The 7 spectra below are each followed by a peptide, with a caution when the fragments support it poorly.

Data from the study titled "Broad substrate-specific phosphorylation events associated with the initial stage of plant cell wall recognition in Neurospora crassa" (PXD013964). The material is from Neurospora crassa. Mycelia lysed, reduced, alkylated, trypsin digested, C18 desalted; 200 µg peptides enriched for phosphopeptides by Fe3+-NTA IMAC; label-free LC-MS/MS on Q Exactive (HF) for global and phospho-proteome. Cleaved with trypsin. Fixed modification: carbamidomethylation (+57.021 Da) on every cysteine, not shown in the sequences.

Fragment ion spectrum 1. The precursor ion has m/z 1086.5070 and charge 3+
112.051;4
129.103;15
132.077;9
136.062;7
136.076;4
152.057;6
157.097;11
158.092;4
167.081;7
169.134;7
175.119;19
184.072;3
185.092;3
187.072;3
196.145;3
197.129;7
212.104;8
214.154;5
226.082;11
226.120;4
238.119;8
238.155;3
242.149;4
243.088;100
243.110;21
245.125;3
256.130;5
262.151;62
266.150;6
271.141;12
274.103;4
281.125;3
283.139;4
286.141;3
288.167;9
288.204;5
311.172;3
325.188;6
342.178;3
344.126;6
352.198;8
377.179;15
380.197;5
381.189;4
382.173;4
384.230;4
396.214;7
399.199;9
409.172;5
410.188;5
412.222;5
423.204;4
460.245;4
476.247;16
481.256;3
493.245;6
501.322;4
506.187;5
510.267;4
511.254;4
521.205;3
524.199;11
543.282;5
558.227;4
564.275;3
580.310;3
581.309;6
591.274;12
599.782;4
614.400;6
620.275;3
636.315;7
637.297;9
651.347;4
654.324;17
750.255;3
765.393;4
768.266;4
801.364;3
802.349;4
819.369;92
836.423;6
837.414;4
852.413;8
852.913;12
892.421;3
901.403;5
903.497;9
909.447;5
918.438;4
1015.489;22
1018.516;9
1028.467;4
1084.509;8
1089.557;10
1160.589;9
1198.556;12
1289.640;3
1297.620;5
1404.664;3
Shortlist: {"GVNQPSAPSAPNLANASGEVVNS[+79.9663]PVPMDVDSR with an M+1 precursor": "fairly high, 95%"}
Fragment annotation:
mz,ion
129.10,a2
157.10,b2
158.09,y1-NH3
167.08,internal PS-H2O
169.13,internal PV-CO
175.12,y1
185.09,internal PS
187.07,internal GE
197.13,internal PV
212.10,internal PN
226.12,internal QP
238.12,internal PSA-H2O
243.11,internal NQ
245.13,y2-NH3
256.13,internal PSA
262.15,y2
271.14,b3
274.10,internal SGE
283.14,internal APN
286.14,internal GEV
325.19,internal PNL
342.18,internal VNQ
344.13,internal PMD
377.18,y3
381.19,b4-H2O
382.17,b4-NH3
399.20,b4
410.19,y7++
476.25,y4
510.27,internal PNLAN
511.25,internal PSAPSA
558.23,internal PMDVD
580.31,internal PSAPNL
581.31,internal PNLANA
591.27,y5
599.78,y11-H3PO4++
636.32,b7-H2O
637.30,b7-NH3
654.32,b7
801.36,y7-H2O
802.35,y7-NH3
819.37,y7
892.42,b10-NH3
901.40,y8-NH3
909.45,b10
918.44,y8
1015.49,y9
1084.51,y10-H3PO4
1198.56,y11-H3PO4
1297.62,y12-H3PO4

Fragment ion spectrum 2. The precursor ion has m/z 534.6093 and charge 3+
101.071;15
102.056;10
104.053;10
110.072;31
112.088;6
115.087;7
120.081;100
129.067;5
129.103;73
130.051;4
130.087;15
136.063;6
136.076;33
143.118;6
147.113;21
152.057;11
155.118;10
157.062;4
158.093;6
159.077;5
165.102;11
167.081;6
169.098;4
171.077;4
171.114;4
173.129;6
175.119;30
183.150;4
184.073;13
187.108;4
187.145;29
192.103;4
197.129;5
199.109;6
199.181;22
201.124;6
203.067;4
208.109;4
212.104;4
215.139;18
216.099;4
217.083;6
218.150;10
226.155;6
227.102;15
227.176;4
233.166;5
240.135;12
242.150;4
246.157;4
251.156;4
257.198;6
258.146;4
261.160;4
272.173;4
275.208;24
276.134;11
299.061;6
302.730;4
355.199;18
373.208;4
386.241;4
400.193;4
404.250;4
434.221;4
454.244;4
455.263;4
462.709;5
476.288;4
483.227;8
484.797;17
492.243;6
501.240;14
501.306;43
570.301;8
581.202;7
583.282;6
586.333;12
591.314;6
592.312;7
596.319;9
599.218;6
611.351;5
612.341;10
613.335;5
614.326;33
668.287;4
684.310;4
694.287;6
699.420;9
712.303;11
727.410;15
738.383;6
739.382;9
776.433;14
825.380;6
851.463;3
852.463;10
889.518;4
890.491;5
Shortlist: {"S[+79.9663]RSSTLIFQPEKK with an M+1 precursor": "very low, 35%", "SRSS[+79.9663]TLIFQPEKK with an M+1 precursor": "very low, 25%", "SRS[+79.9663]STLIFQPEKK with an M+1 precursor": "very low, 20%", "SRSST[+79.9663]LIFQPEKK with an M+1 precursor": "very low, 15%"}
Fragment annotation, taking the likeliest candidate:
mz,ion
101.07,imm. Q
102.06,imm. E
112.09,imm. R-NH3
120.08,imm. F
129.10,y1-H2O
130.09,y1-NH3
147.11,y1
242.15,y4-H2O++
251.16,y4++
257.20,y2-H2O
275.21,y2
355.20,internal PEK
386.24,y3-H2O
400.19,b4-H3PO4
404.25,y3
501.24,b5-H3PO4
501.31,y4
581.20,b5-H2O
599.22,b5
611.35,y5-H2O
612.34,y5-NH3
614.33,b6-H3PO4
684.31,a6
694.29,b6-H2O
712.30,b6
727.41,b7-H3PO4
776.43,y6
825.38,b7
889.52,y7

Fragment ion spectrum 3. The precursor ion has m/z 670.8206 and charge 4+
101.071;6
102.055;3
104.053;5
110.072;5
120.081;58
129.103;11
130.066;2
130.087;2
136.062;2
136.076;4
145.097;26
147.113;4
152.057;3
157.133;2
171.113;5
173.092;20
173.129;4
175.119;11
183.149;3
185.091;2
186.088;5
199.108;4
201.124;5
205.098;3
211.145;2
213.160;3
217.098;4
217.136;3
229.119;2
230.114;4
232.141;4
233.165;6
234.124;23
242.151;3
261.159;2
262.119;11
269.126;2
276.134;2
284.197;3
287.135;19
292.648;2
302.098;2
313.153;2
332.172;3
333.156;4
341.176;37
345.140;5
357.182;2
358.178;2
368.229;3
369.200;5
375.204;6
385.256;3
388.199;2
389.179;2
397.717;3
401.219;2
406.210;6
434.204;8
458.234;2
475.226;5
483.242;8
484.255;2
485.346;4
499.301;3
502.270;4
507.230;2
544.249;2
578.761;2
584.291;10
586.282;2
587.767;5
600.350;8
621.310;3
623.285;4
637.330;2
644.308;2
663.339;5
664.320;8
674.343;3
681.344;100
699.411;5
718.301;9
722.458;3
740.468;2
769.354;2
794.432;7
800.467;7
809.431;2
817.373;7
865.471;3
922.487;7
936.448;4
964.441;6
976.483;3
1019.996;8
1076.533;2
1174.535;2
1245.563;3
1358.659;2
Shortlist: {"MMSRPDVFPPSPESAET[+79.9663]PASPLKK with an M+1 precursor": "low, 55%", "MMSRPDVFPPSPES[+79.9663]AETPASPLKK with an M+1 precursor": "very low, 10%", "MMSRPDVFPPS[+79.9663]PESAETPASPLKK with an M+1 precursor": "very low, 10%"}
Fragment annotation, taking the likeliest candidate:
mz,ion
102.06,imm. E
104.05,imm. M
120.08,imm. F
129.10,y1-H2O
130.09,y1-NH3
147.11,y1
485.35,y4
623.29,b11++
718.30,b6
722.46,y7-H2O
740.47,y7
809.43,y16-H3PO4++
817.37,b7
936.45,a8
964.44,b8

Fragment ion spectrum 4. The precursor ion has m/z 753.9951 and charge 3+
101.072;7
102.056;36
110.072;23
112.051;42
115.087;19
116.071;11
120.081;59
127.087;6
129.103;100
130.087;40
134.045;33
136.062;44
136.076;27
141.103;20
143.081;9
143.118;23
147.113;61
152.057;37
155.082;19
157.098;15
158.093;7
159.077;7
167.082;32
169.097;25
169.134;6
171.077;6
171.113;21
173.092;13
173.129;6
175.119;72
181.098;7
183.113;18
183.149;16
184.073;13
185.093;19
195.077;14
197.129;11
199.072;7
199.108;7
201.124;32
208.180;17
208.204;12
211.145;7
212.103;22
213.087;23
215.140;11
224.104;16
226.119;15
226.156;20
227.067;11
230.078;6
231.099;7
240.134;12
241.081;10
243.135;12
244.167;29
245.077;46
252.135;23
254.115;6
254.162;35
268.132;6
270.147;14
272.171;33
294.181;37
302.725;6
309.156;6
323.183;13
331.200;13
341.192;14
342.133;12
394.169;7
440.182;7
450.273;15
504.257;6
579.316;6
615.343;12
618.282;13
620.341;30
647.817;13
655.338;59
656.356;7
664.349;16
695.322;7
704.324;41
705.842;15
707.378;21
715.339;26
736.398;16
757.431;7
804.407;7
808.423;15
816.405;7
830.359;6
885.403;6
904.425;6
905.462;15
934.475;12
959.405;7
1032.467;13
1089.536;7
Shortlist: {"KEDGTSPDELDS[+79.9663]PTSPATGFK with an M+1 precursor": "high, 99%"}
Fragment annotation:
mz,ion
102.06,imm. E
120.08,imm. F
129.10,y1-H2O
130.09,y1-NH3
147.11,y1
240.13,b2-H2O
294.18,y2
618.28,b6
620.34,y6
707.38,y7
715.34,b7
808.42,y8
830.36,b8
905.46,y9
959.41,b9
1089.54,y11-H3PO4

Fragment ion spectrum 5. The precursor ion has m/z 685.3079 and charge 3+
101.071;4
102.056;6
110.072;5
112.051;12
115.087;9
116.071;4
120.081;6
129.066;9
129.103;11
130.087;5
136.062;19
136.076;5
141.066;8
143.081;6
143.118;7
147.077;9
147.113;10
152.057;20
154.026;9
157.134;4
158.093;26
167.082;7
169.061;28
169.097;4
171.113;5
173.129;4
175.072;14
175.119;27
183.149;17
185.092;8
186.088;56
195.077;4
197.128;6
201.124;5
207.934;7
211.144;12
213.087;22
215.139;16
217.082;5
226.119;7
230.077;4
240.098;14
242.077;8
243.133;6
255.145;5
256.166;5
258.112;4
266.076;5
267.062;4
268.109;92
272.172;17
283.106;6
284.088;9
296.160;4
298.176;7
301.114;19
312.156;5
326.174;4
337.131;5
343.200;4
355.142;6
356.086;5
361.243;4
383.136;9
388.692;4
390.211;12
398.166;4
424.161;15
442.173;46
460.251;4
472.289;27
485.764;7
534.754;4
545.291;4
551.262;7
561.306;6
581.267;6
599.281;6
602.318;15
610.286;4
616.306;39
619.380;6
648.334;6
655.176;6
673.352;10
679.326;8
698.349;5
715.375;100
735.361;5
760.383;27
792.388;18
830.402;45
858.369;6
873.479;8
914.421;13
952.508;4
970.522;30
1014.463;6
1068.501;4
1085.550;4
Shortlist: {"AALSPCPS[+79.9663]PDALGSSTSTPR with an M+2 precursor": "medium, 75%", "AALS[+79.9663]PCPSPDALGSSTSTPR with an M+2 precursor": "very low, 15%"}
Fragment annotation, taking the likeliest candidate:
mz,ion
115.09,a2
143.08,b2
158.09,y1-NH3
175.12,y1
255.15,y2-NH3
256.17,b3
272.17,y2
343.20,b4
460.25,y4
561.31,y5
648.33,y6
679.33,b7-H2O
735.36,y7
792.39,y8

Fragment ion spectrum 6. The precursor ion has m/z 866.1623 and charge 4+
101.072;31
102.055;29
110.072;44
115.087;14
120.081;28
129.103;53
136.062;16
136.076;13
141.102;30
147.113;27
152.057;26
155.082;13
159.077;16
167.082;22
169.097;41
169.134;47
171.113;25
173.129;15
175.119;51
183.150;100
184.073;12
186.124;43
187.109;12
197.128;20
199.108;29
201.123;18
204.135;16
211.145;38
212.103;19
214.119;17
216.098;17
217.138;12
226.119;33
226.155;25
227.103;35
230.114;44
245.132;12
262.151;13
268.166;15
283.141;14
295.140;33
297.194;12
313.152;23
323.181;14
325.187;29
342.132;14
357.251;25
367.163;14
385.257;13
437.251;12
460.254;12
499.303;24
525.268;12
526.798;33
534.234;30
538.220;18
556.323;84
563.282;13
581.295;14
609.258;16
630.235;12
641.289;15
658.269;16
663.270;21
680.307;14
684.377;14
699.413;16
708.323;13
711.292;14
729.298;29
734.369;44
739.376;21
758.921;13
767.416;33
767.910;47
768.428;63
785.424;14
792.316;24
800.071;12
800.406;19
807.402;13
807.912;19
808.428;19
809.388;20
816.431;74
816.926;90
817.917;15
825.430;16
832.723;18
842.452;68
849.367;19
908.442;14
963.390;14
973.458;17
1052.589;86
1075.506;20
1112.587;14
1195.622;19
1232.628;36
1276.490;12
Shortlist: {"SQHSMSAIGSGQASGTGSVAS[+79.9663]PELTPIGTQPANVR with an M+1 precursor": "very low, 30%", "SQHSMSAIGS[+79.9663]GQASGTGSVASPELTPIGTQPANVR with an M+1 precursor": "very low, 20%", "SQHSMSAIGSGQAS[+79.9663]GTGSVASPELTPIGTQPANVR with an M+1 precursor": "very low, 10%", "SQHSMSAIGSGQASGTGSVASPELT[+79.9663]PIGTQPANVR with an M+1 precursor": "very low, 10%"}
Fragment annotation, taking the likeliest candidate:
mz,ion
101.07,imm. Q
102.06,imm. E
110.07,imm. H
175.12,y1
216.10,b2
268.17,internal PIG
283.14,internal PAN
526.80,y10++
556.32,y5
658.27,b6
684.38,y6
711.29,b7-H2O
729.30,b7
767.42,y7-H2O
785.42,y7
816.93,y16-H3PO4++
825.43,y8-NH3
842.45,y8
1052.59,y10
1232.63,y26-H3PO4++

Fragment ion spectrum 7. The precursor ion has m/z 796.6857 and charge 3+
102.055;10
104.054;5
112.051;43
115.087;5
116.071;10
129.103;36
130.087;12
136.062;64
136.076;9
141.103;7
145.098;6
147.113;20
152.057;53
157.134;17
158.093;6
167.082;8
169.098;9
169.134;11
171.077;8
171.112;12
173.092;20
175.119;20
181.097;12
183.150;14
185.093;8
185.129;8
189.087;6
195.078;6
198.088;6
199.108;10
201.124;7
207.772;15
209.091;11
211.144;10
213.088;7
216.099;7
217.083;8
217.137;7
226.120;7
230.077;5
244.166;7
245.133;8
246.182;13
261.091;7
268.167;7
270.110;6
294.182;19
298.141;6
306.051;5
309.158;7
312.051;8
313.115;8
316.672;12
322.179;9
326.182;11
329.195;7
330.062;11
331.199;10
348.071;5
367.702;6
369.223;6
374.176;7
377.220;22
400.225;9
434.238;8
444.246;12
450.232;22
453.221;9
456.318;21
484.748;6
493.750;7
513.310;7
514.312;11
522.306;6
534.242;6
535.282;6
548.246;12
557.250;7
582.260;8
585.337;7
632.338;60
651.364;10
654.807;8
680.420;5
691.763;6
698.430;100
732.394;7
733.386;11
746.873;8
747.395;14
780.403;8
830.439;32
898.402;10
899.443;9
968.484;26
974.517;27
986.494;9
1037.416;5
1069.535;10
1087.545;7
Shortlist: {"QPLMETTDNTATSS[+79.9663]PTPTSTAR with an M+1 precursor": "fairly high, 85%"}
Fragment annotation:
mz,ion
102.06,imm. E
104.05,imm. M
158.09,y1-NH3
175.12,y1
209.09,b2-NH3
226.12,b2
316.67,y6++
322.18,b3-NH3
329.20,y3-H2O
374.18,internal LME
434.24,y4
450.23,y9-H3PO4++
453.22,b4-NH3
493.75,y10-H3PO4++
535.28,y5
582.26,b5-NH3
632.34,y6
733.39,y7
830.44,y8
898.40,b8-H2O
986.49,y10-H3PO4
1087.55,y11-H3PO4